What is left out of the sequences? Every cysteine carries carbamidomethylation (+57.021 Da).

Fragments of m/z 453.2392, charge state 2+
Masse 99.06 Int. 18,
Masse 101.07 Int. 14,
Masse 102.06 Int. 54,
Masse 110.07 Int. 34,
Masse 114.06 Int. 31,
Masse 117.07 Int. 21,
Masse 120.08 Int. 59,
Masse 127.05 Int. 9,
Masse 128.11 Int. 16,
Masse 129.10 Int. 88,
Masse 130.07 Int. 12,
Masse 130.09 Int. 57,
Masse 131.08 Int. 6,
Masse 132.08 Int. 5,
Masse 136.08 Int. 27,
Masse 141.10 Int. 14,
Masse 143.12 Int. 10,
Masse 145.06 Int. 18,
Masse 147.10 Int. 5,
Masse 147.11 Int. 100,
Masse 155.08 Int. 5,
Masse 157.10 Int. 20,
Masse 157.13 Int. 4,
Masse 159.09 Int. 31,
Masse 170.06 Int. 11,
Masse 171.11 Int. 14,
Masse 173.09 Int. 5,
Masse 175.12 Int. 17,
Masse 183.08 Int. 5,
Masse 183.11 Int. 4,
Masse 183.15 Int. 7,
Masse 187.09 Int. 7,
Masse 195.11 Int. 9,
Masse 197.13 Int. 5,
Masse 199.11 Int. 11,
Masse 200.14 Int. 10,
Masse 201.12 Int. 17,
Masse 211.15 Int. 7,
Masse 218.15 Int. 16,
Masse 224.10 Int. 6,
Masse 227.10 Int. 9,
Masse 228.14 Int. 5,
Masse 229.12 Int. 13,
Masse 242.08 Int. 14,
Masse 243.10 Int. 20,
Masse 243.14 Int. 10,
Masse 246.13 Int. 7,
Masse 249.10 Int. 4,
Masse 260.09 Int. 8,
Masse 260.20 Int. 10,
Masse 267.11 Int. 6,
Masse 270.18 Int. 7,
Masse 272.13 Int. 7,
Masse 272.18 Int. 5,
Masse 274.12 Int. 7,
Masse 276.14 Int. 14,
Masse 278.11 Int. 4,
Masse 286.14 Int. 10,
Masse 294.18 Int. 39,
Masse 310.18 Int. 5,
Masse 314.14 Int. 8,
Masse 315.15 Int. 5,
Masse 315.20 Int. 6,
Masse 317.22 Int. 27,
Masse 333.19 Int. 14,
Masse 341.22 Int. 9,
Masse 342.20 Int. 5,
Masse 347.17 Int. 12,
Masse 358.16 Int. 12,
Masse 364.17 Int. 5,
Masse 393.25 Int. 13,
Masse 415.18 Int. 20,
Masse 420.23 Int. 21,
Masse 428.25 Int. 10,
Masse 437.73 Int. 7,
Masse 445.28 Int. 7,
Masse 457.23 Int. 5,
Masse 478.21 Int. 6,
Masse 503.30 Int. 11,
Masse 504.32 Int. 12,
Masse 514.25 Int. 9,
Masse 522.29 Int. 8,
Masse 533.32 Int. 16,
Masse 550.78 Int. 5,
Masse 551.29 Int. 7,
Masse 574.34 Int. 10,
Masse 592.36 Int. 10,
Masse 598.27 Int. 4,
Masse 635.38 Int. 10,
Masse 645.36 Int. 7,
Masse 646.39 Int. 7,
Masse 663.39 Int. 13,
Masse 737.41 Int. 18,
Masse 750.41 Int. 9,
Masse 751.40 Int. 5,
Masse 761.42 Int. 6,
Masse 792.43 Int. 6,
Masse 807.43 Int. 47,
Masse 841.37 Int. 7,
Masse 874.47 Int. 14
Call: (ac)-AEAFQVAK 0.90
Modifications: acetylation on the N-terminus | Molecular formula: C41H64N10O13 | Theoretical neutral mass: 904.4654 Da | Precursor mass error: -1.7 ppm | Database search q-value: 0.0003 | From protein: NADH dehydrogenase [ubiquinone] 1 alpha subcomplex subunit 13 (Q2F619) | Organism: Bombyx mori | Precursor neutral mass: 904.464 Da | Residues whose order the peaks leave open: none
Interpreted peaks:
147.11 y1
129.10 y1-H2O
120.08 immonium F
130.09 y1-NH3
102.06 immonium E
114.06 b1
317.22 y3
243.10 b2
201.12 y2-NH3
218.15 y2
101.07 immonium Q
663.39 y6
347.17 int AFQ
428.25 y4-NH3
592.36 y5
200.14 y2-H2O
286.14 a3
314.14 b3
445.28 y4
792.43 y7

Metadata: organism=Bombyx mori. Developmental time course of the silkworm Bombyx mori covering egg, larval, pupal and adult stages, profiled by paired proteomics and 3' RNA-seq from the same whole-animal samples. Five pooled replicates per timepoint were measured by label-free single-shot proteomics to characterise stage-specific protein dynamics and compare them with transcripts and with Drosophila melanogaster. Recorded for this sample: material: whole animal; time: egg, freshly laid (white); stage: egg. The digestion used trypsin. Peptides were fragmented with HCD and the spectra were recorded on Orbitrap Exploris 480.